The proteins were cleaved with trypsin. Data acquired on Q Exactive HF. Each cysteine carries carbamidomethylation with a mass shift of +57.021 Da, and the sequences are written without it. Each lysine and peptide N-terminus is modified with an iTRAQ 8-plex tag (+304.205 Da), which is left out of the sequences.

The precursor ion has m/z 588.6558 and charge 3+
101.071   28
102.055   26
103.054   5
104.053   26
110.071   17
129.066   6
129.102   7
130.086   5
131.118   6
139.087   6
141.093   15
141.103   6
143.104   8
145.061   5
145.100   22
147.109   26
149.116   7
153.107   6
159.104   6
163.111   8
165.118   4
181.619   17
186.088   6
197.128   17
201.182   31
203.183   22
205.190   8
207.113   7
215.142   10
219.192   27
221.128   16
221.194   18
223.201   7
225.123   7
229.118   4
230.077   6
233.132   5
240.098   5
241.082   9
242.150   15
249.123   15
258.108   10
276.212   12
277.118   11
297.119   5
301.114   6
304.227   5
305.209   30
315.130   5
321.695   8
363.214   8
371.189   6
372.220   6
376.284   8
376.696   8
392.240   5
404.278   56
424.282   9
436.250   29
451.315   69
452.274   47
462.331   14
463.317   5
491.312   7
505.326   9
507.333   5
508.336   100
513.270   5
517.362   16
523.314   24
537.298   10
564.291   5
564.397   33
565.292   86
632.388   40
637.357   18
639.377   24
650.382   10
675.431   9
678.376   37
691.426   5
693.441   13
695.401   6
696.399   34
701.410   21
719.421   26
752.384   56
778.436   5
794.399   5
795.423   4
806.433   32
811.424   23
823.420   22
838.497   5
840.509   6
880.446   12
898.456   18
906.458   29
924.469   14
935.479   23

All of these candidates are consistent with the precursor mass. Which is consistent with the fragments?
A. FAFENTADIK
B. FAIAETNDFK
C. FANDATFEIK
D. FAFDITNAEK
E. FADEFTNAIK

Answer: C
Series b and y, matched ions: 4 for A, 3 for B, 10 for C, 3 for D and 4 for E.

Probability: 0.90
Ions assigned: 451.315 y1; 564.397 y2; 693.441 y3; 840.509 y4; 452.274 b1; 523.314 b2; 637.357 b3; 752.384 b4; 823.420 b5; 924.469 b6; 675.431 y3-H2O; 906.458 b6-H2O; 424.282 a1; 795.423 a5; 301.114 int(AND); 102.055 immonium E; 305.209 tag ion